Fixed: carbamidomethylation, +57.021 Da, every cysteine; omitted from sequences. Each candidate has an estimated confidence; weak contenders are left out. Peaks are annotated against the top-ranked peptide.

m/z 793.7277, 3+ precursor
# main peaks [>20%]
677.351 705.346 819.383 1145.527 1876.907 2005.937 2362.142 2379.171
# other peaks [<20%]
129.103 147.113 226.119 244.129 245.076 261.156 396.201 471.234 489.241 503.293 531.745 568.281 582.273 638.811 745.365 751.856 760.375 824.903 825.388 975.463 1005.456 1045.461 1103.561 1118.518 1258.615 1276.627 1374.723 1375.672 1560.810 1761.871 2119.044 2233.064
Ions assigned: y1 at 147.11 | y2 at 261.16 | y8 at 975.46 | y9 at 1103.56 | y12 at 1374.72 | y13 at 1560.81 | b5 at 471.23 | b6 at 568.28 | b7 at 705.35 | b8 at 819.38 | b9 at 1005.46 | b10^2+ at 531.75 | b11^2+ at 582.27 | b12 at 1276.63 | b12^2+ at 638.81 | b14^2+ at 760.38 | b15^2+ at 824.90 | b16 at 1761.87 | b17 at 1876.91 | b18 at 2005.94 | b19 at 2119.04 | b20 at 2233.06 | y1-18 at 129.10 | y2-17 at 244.13 | b4-18 at 396.20 | b10-17 at 1045.46 | b11-18 at 1145.53 | b12-18 at 1258.62 | b14-17^2+ at 751.86 | a7 at 677.35 | p at 2379.17 | int(AGP) at 226.12 | int(DE) at 245.08
Rank 1: REGAGPHNWGTLKDEIDELNK (prob. 0.99)
Mass error: -0.1 ppm; Share of listed intensity explained: 91%; Cleavages seen: 16 of 20; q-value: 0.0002; Neutral mass: 2378.161 Da; Stretches of unproven order: R1-G5

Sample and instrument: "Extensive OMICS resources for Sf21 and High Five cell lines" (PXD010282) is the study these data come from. The study's record names Spodoptera frugiperda and Trichoplusia ni. Sample conditions: strain: High Five; material: cells; extract: tryptic peptides, high pH reversed-phase prefractionated; method: MaxQuant Andromeda peak list, HCD FTMS. The protease here was trypsin. Where isotope peaks gave a fragment's charge, it was converted to its singly charged m/z.